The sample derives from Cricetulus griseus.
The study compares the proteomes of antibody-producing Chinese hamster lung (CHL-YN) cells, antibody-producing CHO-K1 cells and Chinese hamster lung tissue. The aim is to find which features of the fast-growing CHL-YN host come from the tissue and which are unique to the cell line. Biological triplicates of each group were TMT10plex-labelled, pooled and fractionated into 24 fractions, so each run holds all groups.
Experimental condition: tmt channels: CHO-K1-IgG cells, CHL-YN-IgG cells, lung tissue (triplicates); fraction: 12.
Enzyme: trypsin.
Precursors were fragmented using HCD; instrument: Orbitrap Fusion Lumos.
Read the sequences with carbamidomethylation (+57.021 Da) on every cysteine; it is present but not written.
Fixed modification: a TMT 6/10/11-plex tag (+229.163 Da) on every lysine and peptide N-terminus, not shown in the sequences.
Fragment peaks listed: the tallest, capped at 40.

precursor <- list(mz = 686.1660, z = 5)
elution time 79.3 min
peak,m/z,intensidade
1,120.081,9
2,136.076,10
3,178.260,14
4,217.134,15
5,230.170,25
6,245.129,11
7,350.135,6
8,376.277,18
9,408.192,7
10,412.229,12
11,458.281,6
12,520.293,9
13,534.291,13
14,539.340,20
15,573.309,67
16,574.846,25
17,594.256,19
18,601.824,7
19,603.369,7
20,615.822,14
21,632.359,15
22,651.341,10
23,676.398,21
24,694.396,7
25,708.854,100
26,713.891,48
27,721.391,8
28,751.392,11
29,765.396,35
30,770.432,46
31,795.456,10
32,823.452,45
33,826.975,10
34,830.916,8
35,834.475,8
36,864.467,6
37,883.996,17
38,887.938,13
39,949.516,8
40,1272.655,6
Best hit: LDDIHPFYADLMNILYDKDHYK
Conf.: high
Modifications: only the fixed ones | Molecular formula: C151[13C]12H243N32[15N]3O43S | Precursor mass error: -0.1 ppm | Intensity explained: 89% | Backbone bonds with an ion: 17 of 21 | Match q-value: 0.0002 | Source protein: Nucleolar GTP-binding protein 1 (Gtpbp4, G3GR93) | Protein positions: 72-93 | Taxon: Cricetulus griseus | Observed mass: 3425.794 Da
What each peak is: 120.081 -> imm. F, 136.076 -> imm. Y, 217.134 -> int. PF-CO, 230.170 -> cleaved tag, 245.129 -> int. PF, 350.135 -> int. YAD, 376.277 -> y(1), 408.192 -> int. PFY, 412.229 -> b(5)++, 458.281 -> b(2), 534.291 -> b(7)++, 539.340 -> y(2), 573.309 -> b(3), 574.846 -> y(5)++, 594.256 -> int. PFYAD, 615.822 -> b(8)++, 632.359 -> y(6)++, 651.341 -> b(9)++, 676.398 -> y(3), 708.854 -> b(10)++, 713.891 -> y(7)++, 765.396 -> b(11)++, 770.432 -> y(8)++, 795.456 -> a(5), 823.452 -> b(5), 826.975 -> y(9)++, 830.916 -> b(12)++, 883.996 -> y(10)++, 887.938 -> b(13)++, 949.516 -> y(11)++